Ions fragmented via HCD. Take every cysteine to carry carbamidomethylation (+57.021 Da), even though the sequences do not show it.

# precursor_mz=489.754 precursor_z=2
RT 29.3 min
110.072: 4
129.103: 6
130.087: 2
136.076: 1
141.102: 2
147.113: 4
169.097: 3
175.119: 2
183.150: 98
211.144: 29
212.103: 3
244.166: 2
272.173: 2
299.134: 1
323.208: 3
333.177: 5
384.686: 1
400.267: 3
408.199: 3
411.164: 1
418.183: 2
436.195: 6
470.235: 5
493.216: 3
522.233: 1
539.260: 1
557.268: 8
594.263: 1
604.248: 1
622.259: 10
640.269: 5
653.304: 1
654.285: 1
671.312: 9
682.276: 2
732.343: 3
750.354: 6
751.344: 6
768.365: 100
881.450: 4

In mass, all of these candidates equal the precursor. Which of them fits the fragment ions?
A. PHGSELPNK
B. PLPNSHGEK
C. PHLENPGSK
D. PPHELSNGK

B fits best. In terms of matched b and y ions, the counts are 2 for A, 9 for B, 2 for C and 2 for D.

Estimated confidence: high, 99%
Peak identities: Imm-H at 110.072, y1-H2O at 129.103, y1-NH3 at 130.087, y1 at 147.113, a2 at 183.150, b2 at 211.144, internal-PN at 212.103, internal-PNS at 299.134, y3 at 333.177, y7 2+ at 384.686, internal-SHGE at 411.164, internal-PNSH at 436.195, y4 at 470.235, internal-PNSHG at 493.216, y5-H2O at 539.260, y5 at 557.268, internal-PNSHGE at 622.259, y6-H2O at 653.304, y6-NH3 at 654.285, y6 at 671.312, y7-H2O at 750.354, y7-NH3 at 751.344, y7 at 768.365, y8 at 881.450